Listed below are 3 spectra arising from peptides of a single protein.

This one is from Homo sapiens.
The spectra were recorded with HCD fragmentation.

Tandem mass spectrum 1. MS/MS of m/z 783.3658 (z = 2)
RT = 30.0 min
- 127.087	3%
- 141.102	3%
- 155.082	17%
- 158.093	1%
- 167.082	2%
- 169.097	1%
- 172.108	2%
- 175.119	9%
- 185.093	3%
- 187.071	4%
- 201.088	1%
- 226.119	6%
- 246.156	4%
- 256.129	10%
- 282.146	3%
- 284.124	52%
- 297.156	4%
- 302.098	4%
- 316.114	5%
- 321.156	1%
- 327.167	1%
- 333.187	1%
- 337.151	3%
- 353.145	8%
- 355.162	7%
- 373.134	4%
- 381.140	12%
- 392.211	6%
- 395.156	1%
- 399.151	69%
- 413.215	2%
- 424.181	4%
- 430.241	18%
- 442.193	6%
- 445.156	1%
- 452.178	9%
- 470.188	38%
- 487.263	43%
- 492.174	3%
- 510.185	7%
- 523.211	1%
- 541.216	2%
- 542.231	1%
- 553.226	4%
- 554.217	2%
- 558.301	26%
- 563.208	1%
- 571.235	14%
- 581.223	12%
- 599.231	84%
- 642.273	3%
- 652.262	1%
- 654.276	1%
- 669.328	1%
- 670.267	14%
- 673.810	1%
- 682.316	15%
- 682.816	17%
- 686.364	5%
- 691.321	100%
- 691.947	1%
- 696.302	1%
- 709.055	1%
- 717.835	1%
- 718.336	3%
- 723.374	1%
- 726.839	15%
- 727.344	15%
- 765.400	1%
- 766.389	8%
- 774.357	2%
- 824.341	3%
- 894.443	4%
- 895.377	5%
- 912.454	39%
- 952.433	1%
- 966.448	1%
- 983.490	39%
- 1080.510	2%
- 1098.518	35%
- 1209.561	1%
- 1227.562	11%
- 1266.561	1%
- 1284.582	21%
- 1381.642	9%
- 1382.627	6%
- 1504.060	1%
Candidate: (ac)-AAPGEDAEPQAGPSAR
P(correct): 99%
Competing matches: none
Matched peaks:
* 691.321 = y14^2
* 599.231 = int PGEDAE
* 399.151 = int PGED
* 284.124 = int PGE
* 487.263 = y5
* 912.454 = y9
* 983.490 = y10
* 470.188 = int PGEDA
* 1098.518 = y11
* 558.301 = y6
* 1284.582 = y13
* 430.241 = y4
* 155.082 = int PG
* 682.816 = y14-18^2 M+1
* 727.344 = y15^2 M+1
* 726.839 = y15^2
* 682.316 = y14-18^2
* 1227.562 = y12
* 256.129 = int PSA
* 1381.642 = y14
* 175.119 = y1
* 766.389 = y8-17
* 355.162 = int EPQ
* 392.211 = y8^2
* 226.119 = int PQ
* 316.114 = int EDA
* 686.364 = y7
* 302.098 = int GED
* 187.071 = int GE
* 894.443 = y9-18
* 297.156 = int PQA
* 246.156 = y2
* 373.134 = int GEDA
* 127.087 = int PG-28
* 282.146 = b3
* 185.093 = b2
* 141.102 = int AP-28
* 337.151 = int EPQ-18
* 167.082 = b2-18
* 413.215 = y4-17
* 1080.510 = y11-18
* 774.357 = precursor-18^2
* 169.097 = int AP
* 717.835 = y15-18^2
* 1266.561 = y13-18
* 321.156 = b4-18
* 669.328 = y7-17
* 333.187 = y3
* 201.088 = int AE
* 654.276 = b7
* 1209.561 = y12-18
* 445.156 = int EDAE
* 158.093 = y1-17
* 765.400 = y8-18

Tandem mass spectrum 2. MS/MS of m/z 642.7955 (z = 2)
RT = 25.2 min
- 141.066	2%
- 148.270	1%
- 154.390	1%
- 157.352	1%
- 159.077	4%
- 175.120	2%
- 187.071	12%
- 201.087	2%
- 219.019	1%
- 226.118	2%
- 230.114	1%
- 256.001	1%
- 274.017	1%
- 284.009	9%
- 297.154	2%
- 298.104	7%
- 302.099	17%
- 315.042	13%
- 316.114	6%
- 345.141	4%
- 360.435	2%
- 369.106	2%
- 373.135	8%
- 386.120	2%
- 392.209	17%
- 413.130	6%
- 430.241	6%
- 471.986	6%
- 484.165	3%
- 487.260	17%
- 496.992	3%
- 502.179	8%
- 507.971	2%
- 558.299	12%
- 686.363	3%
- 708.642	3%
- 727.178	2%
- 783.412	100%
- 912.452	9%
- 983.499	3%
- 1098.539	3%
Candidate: GEDAEPQAGPSAR
P(correct): 99%
Competing matches: none
Matched peaks:
* 783.412 = y8
* 392.209 = y8^2
* 487.260 = y5
* 302.099 = b3
* 558.299 = y6
* 187.071 = b2
* 912.452 = y9
* 373.135 = b4
* 502.179 = b5
* 298.104 = int EDA-18
* 430.241 = y4
* 316.114 = int EDA
* 345.141 = a4
* 159.077 = a2
* 983.499 = y10
* 484.165 = b5-18
* 686.363 = y7
* 226.118 = int PQ
* 175.120 = y1
* 201.087 = int AE
* 297.154 = int PQA

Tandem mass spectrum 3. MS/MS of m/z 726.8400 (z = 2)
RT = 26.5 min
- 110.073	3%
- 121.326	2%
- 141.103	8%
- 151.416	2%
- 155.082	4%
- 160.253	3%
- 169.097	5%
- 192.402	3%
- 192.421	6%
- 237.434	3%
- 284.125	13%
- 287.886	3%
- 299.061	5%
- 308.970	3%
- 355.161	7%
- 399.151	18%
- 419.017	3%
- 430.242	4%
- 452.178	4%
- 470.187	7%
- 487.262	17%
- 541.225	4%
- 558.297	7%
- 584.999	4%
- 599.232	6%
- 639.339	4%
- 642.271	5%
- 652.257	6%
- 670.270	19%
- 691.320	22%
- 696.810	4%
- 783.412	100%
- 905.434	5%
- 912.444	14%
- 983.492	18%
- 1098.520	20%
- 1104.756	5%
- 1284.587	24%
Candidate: APGEDAEPQAGPSAR
P(correct): 99%
Competing matches: none
Matched peaks:
* 783.412 = y8
* 1284.587 = y13
* 691.320 = y14^2
* 1098.520 = y11
* 670.270 = b7
* 399.151 = int PGED
* 983.492 = y10
* 487.262 = y5
* 912.444 = y9
* 284.125 = int PGE
* 141.103 = a2
* 355.161 = b4
* 558.297 = y6
* 470.187 = b5
* 599.232 = int PGEDAE
* 652.257 = b7-18
* 642.271 = a7
* 169.097 = b2
* 430.242 = y4
* 452.178 = b5-18
* 541.225 = b6
* 155.082 = int PG

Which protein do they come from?
Capping protein, Arp2/3 and myosin-I linker protein 2 (CARMIL2, Q6F5E8).

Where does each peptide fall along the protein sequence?
AAPGEDAEPQAGPSAR (974-989), APGEDAEPQAGPSAR (975-989), GEDAEPQAGPSAR (977-989).

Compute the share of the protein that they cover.
16 out of 1435 residues (1%).